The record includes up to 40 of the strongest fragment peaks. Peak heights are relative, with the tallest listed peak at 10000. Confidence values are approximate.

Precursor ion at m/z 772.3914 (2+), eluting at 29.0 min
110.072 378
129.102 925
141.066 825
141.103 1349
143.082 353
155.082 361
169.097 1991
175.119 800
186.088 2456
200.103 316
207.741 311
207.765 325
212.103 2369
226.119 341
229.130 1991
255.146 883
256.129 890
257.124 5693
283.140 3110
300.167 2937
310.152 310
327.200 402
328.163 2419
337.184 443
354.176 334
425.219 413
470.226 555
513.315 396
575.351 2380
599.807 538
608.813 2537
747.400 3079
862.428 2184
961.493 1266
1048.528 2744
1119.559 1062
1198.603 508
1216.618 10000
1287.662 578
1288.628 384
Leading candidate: GGAAAPASVDGDLSTVR - secure
Calculated mass: 1542.7638 Da | Error: +2.9 ppm | Intensity explained: 81% | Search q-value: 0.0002 | Order taken from the database: G1-A3, G11-D12, L13-V16
Explained peaks: {"1216.62": "y12", "257.12": "b4", "747.40": "y7", "300.17": "a5", "1048.53": "y10", "608.81": "y12^2", "186.09": "b3", "328.16": "b5", "575.35": "y5", "862.43": "y8", "169.10": "int. AP", "229.13": "a4", "141.10": "int. AP-CO", "961.49": "y9", "1119.56": "y11", "256.13": "int. PAS", "175.12": "y1", "1287.66": "y13", "470.23": "int. PASVD", "599.81": "y12-H2O^2", "1198.60": "y12-H2O", "425.22": "b6", "143.08": "int. AA", "200.10": "int. GAA", "310.15": "b5-H2O"}

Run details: Protease for the digest: trypsin. MS instrument: Q Exactive | fragmentation: HCD.